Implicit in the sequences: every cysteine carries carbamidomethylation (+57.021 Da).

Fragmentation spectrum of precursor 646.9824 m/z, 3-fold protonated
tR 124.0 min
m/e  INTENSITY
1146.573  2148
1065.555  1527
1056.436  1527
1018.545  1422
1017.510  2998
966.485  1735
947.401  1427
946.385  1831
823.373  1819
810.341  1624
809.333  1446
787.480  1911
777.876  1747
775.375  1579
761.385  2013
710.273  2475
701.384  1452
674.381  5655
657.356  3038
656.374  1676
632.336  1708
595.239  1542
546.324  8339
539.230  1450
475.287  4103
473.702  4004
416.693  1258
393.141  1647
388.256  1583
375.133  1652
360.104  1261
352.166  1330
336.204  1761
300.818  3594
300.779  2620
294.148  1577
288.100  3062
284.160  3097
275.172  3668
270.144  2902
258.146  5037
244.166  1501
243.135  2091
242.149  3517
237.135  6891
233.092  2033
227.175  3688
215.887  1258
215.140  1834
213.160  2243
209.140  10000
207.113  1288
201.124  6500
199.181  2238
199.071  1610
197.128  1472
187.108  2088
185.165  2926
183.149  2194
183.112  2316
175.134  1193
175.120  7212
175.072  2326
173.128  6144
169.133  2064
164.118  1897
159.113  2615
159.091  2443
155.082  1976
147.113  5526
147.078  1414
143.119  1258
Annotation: 147.11 = y1 +K, 275.17 = y2 +Q, 388.26 = y3 +I, 475.29 = y4 +S, 546.32 = y5 +A, 674.38 = y6 +Q, 787.48 = y7 +L, 1017.51 = y9 +DD, 1146.57 = y10 +E, 175.07 = b2 +SS, 393.14 = b4 +MS, 258.15 = y2-NH3, 656.37 = y6-H2O, 657.36 = y6-NH3, 288.10 = b3-H2O, 375.13 = b4-H2O, 775.38 = b8-H2O, 147.08 = a2, 360.10 = int EDD
Leading candidate: SSMSVTSLEDDLQASIQK, probability 0.99
Molecular formula: C79H135N21O33S | Mass error: +0.1 ppm | Matched intensity: 31% | Cleavages seen: 11 of 17 | From protein: Sideroflexin-1 (Sfxn1, Q63965) | Measured neutral mass: 1937.925 Da

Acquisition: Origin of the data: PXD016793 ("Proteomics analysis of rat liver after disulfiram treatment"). Sample: Rattus norvegicus. Experimental condition: strain: Sprague-Dawley; material: liver; treatment: disulfiram; dose: 100 mg/kg body weight; medium: standard diet; time: 12 weeks. Protease used: trypsin. Mass spectrometer: Q Exactive. Fragmentation method: HCD.